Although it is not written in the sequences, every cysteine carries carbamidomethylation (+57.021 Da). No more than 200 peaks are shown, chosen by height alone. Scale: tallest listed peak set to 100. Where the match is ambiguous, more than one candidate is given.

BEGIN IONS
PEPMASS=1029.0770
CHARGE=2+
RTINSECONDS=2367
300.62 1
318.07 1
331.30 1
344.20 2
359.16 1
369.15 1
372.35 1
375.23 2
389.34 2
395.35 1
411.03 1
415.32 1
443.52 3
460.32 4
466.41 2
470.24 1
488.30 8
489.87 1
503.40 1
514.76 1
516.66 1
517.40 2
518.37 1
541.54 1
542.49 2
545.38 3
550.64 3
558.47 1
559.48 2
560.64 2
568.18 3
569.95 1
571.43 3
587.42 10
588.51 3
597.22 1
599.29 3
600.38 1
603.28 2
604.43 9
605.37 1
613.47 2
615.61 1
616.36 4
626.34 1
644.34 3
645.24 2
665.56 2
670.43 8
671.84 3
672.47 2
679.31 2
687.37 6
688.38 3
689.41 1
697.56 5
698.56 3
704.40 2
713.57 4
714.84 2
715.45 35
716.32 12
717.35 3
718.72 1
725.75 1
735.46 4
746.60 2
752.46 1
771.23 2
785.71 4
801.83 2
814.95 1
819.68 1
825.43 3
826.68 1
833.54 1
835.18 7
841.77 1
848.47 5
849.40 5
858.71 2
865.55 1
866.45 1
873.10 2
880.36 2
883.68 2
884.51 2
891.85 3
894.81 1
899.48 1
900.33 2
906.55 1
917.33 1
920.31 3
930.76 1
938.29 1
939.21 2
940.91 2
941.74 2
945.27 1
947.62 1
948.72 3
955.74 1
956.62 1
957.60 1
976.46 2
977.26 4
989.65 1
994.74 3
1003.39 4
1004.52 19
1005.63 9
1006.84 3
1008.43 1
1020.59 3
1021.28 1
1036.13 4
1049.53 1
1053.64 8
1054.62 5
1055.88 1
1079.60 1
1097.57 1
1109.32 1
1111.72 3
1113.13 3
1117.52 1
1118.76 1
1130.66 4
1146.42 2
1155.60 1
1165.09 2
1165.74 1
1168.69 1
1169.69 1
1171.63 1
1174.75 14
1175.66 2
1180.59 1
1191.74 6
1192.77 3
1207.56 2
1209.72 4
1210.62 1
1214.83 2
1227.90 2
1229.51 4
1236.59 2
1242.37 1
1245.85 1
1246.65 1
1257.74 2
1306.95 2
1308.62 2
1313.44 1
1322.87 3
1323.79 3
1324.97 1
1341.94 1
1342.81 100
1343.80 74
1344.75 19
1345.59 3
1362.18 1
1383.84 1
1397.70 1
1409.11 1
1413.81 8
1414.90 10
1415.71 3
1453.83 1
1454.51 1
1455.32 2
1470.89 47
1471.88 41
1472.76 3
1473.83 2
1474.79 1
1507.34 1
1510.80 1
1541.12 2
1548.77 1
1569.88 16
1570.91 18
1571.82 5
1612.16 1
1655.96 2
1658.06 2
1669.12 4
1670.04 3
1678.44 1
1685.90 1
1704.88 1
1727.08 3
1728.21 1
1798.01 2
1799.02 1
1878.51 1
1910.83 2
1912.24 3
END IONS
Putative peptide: AFGIVVGAPAGIGVLMSDAALK, high
Mods: none | Molecular formula: C94H157N23O26S | Theoretical neutral mass: 2056.1391 Da | Mass error: +0.2 ppm | Share of listed intensity explained: 62% | Bond coverage: 12 of 21 | Protein: Microcompartment protein PduB (pduB, A0A0U3E083) | Location: 176-197 | Species: Eubacterium limosum | Neutral mass: 2056.139 Da | Residues whose order the peaks leave open: A1-I4, P9-A10, G11-I12, G13-V14, D18-A19, A20-K22
Peak labels:
517.40 → y5
604.43 → y6
735.46 → y7
848.47 → y8
1004.52 → y10
1174.75 → y12
1342.81 → y14
1413.81 → y15
1470.89 → y16
1569.88 → y17
835.18 → y18^2+
389.34 → b4
488.30 → b5
587.42 → b6
644.34 → b7
715.45 → b8
883.68 → b10
1053.64 → b12
1209.72 → b14
1322.87 → b15
1727.08 → b19
697.56 → b8-18
1191.74 → b14-18
460.32 → a5
616.36 → a7
687.37 → a8
518.37 → y5 13C
588.51 → b6 13C
605.37 → y6 13C
698.56 → b8-18 13C
716.32 → b8 13C
1005.63 → y10 13C
1054.62 → b12 13C
1175.66 → y12 13C
1192.77 → b14-18 13C
1210.62 → b14 13C
1323.79 → b15 13C
1343.80 → y14 13C
1471.88 → y16 13C
1570.91 → y17 13C
1728.21 → b19 13C

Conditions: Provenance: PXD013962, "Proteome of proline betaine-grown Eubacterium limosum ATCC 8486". The specimen is from Eubacterium limosum. Sample conditions: strain: ATCC 8486; material: cells; medium: defined medium with 50 mM proline betaine; treatment: growth substrate proline betaine. Proteins were proteolysed with trypsin. What were the spectra measured on? Orbitrap Fusion. The fragment scans are low resolution (about ±0.5 m/z).